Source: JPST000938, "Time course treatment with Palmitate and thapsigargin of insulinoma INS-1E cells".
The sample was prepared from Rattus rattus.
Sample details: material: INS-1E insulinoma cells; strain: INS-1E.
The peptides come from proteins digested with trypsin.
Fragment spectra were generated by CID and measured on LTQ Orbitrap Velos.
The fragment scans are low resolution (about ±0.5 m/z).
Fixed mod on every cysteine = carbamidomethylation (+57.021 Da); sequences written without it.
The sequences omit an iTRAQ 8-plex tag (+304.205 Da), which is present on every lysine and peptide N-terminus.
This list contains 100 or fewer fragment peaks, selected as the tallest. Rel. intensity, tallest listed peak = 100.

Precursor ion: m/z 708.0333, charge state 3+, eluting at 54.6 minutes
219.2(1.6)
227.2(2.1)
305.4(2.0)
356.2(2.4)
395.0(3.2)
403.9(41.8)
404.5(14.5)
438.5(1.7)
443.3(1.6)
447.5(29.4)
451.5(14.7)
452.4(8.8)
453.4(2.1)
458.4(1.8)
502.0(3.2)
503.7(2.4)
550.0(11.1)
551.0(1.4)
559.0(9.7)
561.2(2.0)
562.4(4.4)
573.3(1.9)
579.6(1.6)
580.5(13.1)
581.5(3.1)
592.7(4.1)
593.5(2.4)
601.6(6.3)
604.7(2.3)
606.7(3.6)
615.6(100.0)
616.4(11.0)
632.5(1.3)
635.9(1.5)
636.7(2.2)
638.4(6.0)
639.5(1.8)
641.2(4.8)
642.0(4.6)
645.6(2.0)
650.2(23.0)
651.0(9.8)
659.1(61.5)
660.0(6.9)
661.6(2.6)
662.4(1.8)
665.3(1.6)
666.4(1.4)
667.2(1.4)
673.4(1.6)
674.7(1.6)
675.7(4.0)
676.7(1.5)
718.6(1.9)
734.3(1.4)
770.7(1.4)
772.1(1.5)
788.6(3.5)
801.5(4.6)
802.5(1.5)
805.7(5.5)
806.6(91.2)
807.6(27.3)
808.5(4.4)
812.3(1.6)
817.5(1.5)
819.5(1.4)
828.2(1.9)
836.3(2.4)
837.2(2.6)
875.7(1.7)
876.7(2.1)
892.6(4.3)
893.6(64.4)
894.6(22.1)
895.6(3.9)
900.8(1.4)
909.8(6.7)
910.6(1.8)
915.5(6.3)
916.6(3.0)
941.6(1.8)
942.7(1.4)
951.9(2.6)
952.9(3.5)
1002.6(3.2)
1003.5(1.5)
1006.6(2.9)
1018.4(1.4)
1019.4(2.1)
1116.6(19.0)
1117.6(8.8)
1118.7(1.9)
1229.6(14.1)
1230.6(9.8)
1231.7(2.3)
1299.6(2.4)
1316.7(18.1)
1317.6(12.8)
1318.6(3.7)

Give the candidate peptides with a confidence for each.
FGEYNSNISPEEK - 99%

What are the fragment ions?
m/z 615.6: b8++
m/z 806.6: y4+
m/z 893.6: y5+
m/z 659.1: b9++
m/z 403.9: y4++
m/z 447.5: y5++
m/z 894.6: y5+ iso1
m/z 1116.6: b7+
m/z 1316.7: b9+
m/z 451.5: y1+
m/z 1229.6: b8+
m/z 580.5: y2+
m/z 1317.6: b9+ iso1
m/z 550.0: b7-H2O++
m/z 1230.6: b8+ iso1
m/z 559.0: b7++
m/z 1117.6: b7+ iso1
m/z 915.5: b5+
m/z 638.4: b3+
m/z 801.5: b4+
m/z 562.4: y2-H2O+
m/z 788.6: y4-H2O+
m/z 1002.6: b6+
m/z 502.0: b6++
m/z 581.5: y2+ iso1
m/z 916.6: b5+ iso1
m/z 1006.6: y6+
m/z 661.6: y9++
m/z 604.7: y8++
m/z 639.5: b3+ iso1
m/z 802.5: b4+ iso1
m/z 1003.5: b6+ iso1